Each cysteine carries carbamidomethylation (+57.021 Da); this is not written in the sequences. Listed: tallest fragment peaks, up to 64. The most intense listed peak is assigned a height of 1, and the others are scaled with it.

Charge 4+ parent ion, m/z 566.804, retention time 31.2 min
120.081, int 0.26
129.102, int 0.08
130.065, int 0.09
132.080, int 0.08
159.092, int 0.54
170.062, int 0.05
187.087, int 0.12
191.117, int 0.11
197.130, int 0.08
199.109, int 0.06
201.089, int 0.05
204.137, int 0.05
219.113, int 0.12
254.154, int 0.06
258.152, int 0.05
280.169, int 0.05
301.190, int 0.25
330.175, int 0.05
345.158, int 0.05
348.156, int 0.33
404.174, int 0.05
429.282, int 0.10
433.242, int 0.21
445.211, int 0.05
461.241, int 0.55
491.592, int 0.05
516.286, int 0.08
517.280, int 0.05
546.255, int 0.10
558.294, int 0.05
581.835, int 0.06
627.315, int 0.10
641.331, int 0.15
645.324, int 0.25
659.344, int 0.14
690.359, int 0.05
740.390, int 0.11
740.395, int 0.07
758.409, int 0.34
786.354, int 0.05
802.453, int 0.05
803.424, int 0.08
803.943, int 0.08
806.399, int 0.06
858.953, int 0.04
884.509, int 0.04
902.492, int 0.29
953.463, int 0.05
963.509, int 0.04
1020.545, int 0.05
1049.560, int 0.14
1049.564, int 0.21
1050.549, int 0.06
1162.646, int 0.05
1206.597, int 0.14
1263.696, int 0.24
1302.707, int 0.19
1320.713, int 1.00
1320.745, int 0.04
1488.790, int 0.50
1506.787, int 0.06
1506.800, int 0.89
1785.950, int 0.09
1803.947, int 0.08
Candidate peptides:
1. FAEIPTVWGTLFTDEKKPGK (99%)
Modifications: none
Calculated mass: 2263.1889 Da
Explained intensity: 76%
Backbone bonds with an ion: 14 of 19
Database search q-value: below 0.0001
Measured neutral mass: 2263.187 Da
Stretches of unproven order: F1-A2, T13-K16, G19-K20
Fragment ions: 1320.713 y(12); 1506.800 y(13); 461.241 b(4); 159.092 W immonium; 1488.790 y(13)-H2O; 758.409 b(7); 348.156 b(3); 902.492 y(8); 120.081 F immonium; 301.190 y(3); 1263.696 y(11); 433.242 a(4); 1049.564 y(9); 1302.707 y(12)-H2O; 641.331 b(6)-H2O; 659.344 b(6); 219.113 b(2); 191.117 a(2); 429.282 y(4); 1785.950 y(16)-H2O; 129.102 y(1)-H2O; 516.286 y(9)-H2O^2+; 1803.947 y(16); 740.395 b(7)-H2O; 199.109 int. PT; 581.835 y(10)^2+; 1050.549 b(19)-H2O^2+; 201.089 int. AE; 204.137 y(2); 345.158 int. WGT; 558.294 b(5); 1162.646 y(10)

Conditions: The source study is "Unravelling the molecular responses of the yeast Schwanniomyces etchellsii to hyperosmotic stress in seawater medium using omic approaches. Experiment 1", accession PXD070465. Digested with trypsin. MS instrument: TripleTOF 6600+.